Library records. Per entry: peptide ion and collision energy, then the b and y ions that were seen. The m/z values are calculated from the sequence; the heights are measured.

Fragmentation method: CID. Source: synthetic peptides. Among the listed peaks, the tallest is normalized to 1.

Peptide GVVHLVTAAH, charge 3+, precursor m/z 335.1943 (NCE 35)
156.077/0.01 "y1"
157.097/0.08 "b2"
200.103/0.02 "y4++"
298.151/0.01 "y3"
303.192/0.10 "b6++"
374.709/0.02 "y7++"
399.199/0.11 "y4"
424.753/1.00 "b9++"

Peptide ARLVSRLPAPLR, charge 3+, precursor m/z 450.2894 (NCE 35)
175.119/0.20 "y1"
193.132/0.01 "y3++"
228.146/0.08 "b2"
277.176/0.12 "y5++"
288.203/0.01 "y2"
333.719/0.28 "y6++"
341.230/0.04 "b3"
342.219/0.93 "b6++"
385.256/0.34 "y3"
398.761/0.16 "b7++"
411.769/0.04 "y7++"
440.298/0.53 "b4"
455.285/0.04 "y8++"
456.293/0.07 "y4"
482.806/0.34 "b9++"
504.819/0.31 "y9++"
527.330/0.11 "b5"
531.333/0.18 "b10++"
553.346/0.84 "y5"
561.361/0.62 "y10++"
587.875/1.00 "b11++"
639.412/0.03 "y11++"
666.430/0.43 "y6"
683.431/0.01 "b6"

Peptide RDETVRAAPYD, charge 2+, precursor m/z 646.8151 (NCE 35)
272.135/0.14 "b2"
297.108/0.09 "y2"
346.672/0.03 "y6++"
379.201/0.29 "b6++"
394.161/0.32 "y3"
396.206/0.06 "y7++"
401.178/0.13 "b3"
414.720/0.17 "b7++"
446.730/0.05 "y8++"
450.238/0.38 "b8++"
465.198/0.05 "y4"
498.765/0.21 "b9++"
502.226/0.12 "b4"
511.251/0.09 "y9++"
536.235/0.12 "y5"
568.765/0.22 "y10++"
580.296/1.00 "b10++"
601.294/0.21 "b5"
692.336/0.05 "y6"
757.395/0.06 "b6"
791.405/0.09 "y7"
892.452/0.21 "y8"
899.469/0.04 "b8"
1021.495/0.27 "y9"
1136.522/0.09 "y10"